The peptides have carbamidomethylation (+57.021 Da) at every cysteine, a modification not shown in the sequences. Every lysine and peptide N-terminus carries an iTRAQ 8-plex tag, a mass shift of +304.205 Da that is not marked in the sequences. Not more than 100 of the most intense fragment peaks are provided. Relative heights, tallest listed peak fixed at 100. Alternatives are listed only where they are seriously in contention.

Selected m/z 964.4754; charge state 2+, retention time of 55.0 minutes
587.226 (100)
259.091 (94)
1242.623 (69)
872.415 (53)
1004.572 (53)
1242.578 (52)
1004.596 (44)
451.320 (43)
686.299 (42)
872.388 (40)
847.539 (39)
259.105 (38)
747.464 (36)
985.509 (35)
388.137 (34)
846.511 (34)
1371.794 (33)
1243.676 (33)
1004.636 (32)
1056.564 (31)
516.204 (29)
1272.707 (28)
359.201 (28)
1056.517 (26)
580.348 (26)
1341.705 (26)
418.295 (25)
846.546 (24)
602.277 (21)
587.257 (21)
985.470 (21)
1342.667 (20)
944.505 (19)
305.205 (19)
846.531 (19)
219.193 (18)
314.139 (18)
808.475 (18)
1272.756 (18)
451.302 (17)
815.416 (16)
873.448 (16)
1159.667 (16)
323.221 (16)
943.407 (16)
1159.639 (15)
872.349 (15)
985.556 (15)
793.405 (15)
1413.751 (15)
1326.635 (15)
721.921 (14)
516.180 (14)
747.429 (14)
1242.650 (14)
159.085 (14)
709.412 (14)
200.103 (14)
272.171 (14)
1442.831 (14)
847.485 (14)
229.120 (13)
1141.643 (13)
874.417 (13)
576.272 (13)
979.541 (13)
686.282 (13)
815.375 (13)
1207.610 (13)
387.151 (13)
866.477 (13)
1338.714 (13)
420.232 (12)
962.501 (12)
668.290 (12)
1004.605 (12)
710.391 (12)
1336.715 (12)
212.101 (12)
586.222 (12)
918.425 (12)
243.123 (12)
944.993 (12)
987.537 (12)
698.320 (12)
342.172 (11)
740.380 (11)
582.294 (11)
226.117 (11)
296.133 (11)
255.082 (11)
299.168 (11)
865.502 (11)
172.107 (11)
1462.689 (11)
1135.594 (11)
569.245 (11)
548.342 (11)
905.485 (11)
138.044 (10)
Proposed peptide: GPNQNVAAWYSNM[+15.9949]R
Confidence: fairly high
Modifications: oxidation on M13
Formula: C76[13C]7H126N25[15N]O25S
Monoisotopic mass: 1926.9313 Da
Precursor mass error: +2.5 ppm
Intensity explained: 9%
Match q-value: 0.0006
Marked peaks: 668.29 y5-H2O, 686.30 y5, 815.42 b5, 872.39 y6, 943.41 y7, 985.56 b7, 1056.56 b8, 1242.65 b9
Apparently also in the isolation window: ITLDVPSELVALSNMPVVEEK (3+, m/z 964.55): 451.32 y1, 808.48 y4, 1004.60 y6, 1371.79 b10, 1442.83 b11

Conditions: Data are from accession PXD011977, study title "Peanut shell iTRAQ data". organism=Arachis hypogaea. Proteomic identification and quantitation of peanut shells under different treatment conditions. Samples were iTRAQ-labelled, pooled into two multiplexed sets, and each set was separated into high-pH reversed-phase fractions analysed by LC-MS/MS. Recorded for this sample: run type: fraction series; material: shell; extract: high-pH reversed-phase peptide fraction; itraq channels: mixed treatment conditions. Protein cleavage by trypsin. The measurements were made on TripleTOF 5600.